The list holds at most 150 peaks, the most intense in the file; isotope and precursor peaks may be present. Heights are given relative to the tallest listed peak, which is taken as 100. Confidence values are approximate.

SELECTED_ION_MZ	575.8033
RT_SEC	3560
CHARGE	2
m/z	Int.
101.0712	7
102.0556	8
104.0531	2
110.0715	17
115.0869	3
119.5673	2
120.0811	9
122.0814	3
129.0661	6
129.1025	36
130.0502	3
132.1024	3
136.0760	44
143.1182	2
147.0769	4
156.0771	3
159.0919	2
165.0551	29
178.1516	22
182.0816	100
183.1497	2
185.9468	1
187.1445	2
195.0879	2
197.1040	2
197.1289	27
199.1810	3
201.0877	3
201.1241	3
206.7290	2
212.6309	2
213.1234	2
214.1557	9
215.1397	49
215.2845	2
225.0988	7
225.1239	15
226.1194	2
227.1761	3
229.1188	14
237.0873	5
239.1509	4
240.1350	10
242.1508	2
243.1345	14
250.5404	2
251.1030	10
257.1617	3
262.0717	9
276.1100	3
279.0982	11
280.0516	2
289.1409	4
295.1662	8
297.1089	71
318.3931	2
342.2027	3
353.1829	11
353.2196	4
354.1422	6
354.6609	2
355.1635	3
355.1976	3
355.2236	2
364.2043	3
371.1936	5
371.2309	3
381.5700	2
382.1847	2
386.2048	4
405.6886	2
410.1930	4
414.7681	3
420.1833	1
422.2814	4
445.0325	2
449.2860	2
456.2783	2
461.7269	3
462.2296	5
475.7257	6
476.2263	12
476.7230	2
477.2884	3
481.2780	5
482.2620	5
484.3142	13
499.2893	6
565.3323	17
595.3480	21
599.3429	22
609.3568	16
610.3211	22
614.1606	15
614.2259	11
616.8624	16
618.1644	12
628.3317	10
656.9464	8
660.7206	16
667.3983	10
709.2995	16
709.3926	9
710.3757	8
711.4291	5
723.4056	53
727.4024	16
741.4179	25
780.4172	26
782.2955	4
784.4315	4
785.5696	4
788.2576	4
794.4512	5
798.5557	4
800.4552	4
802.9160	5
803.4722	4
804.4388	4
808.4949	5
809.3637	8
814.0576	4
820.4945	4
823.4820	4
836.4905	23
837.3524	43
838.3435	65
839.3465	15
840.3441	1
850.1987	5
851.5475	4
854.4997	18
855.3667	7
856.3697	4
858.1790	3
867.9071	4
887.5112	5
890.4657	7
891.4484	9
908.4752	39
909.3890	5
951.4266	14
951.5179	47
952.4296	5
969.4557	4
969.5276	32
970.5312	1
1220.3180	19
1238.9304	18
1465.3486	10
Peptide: EIQKELLDY, almost certain
PTMs: none; Molecular formula: C52H83N11O18; Explained intensity: 46%; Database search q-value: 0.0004; Species: Homo sapiens; Precursor neutral mass: 1149.592 Da
What each peak is:
182.0816  y1
297.1089  y2
410.1930  y3
780.4172  y6
908.4752  y7
243.1345  b2
371.1936  b3
499.2893  b4
628.3317  b5
741.4179  b6
854.4997  b7
969.5276  b8
279.0982  y2-H2O
890.4657  y7-H2O
891.4484  y7-NH3
225.1239  b2-H2O
353.1829  b3-H2O
481.2780  b4-H2O
482.2620  b4-NH3
610.3211  b5-H2O
723.4056  b6-H2O
836.4905  b7-H2O
951.5179  b8-H2O
102.0556  a1
215.1397  a2
199.1810  int. LL-CO
201.1241  int. LD-CO
214.1557  int. IQ-CO
227.1761  int. LL
229.1188  int. LD
242.1508  int. IQ
257.1617  int. QK
342.2027  int. LLD
353.2196  int. KEL-H2O
371.2309  int. KEL
386.2048  int. QKE
484.3142  int. KELL
101.0712  imm Q
136.0760  imm Y
970.5312  b8 isotope

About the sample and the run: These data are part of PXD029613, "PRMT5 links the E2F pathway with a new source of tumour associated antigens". Species sampled: Homo sapiens. Sample details: strain: HCT116; material: colon cancer cells. The workflow contained no protease digestion step. Measurements were performed with Orbitrap Fusion Lumos as the instrument.